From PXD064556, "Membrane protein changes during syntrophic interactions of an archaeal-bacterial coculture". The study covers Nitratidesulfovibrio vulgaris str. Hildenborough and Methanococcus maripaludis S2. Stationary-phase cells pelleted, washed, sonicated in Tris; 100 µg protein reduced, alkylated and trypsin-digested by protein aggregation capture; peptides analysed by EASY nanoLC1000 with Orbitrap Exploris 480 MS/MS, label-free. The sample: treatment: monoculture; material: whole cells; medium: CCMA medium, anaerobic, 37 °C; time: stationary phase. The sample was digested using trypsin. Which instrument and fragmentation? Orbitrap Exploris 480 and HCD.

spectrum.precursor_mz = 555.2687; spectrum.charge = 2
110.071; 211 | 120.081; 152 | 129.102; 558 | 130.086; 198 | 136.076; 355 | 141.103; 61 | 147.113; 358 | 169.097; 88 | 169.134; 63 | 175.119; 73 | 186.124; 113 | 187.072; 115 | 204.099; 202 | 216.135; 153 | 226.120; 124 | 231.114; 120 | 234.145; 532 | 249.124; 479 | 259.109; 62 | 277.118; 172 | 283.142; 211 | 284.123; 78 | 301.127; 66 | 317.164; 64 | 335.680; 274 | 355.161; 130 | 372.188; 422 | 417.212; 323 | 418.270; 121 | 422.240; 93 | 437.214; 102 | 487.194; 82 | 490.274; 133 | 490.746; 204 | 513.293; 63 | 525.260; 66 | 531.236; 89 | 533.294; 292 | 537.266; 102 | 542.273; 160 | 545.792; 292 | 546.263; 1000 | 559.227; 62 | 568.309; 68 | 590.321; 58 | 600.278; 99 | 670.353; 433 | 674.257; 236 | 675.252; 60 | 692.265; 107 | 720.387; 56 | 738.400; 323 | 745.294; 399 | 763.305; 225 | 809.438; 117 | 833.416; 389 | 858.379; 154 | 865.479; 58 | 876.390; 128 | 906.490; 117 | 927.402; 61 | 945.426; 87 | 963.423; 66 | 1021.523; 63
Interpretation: EFYHDAISK
Posterior probability: 99%
Mods: none
Elemental formula: C51H72N12O16
Monoisotopic mass: 1108.5189 Da
Bonds covered: 8 of 8
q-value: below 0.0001
From protein: Uncharacterized protein (MMP0182, Q6M0T6)
Species: Methanococcus maripaludis
Precursor neutral mass: 1108.523 Da
Residues the ladder does not order: none
Assigned peaks: 110.071: immonium H | 120.081: immonium F | 129.102: y1-H2O+ | 130.086: y1-NH3+ | 136.076: immonium Y | 147.113: y1+ | 187.072: int(DA) | 216.135: y2-H2O+ | 234.145: y2+ | 249.124: a2+ | 259.109: b2-H2O+ | 277.118: b2+ | 301.127: int(YH) | 335.680: y6++ | 417.212: y7++ | 418.270: y4+ | 437.214: int(HDAI) | 487.194: int(YHDA) | 490.746: y8++ | 533.294: y5+ | 546.263: p-H2O++ | 559.227: b4-H2O+ | 670.353: y6+ | 674.257: b5-H2O+ | 692.265: b5+ | 745.294: b6-H2O+ | 763.305: b6+ | 833.416: y7+ | 858.379: b7-H2O+ | 876.390: b7+ | 963.423: b8+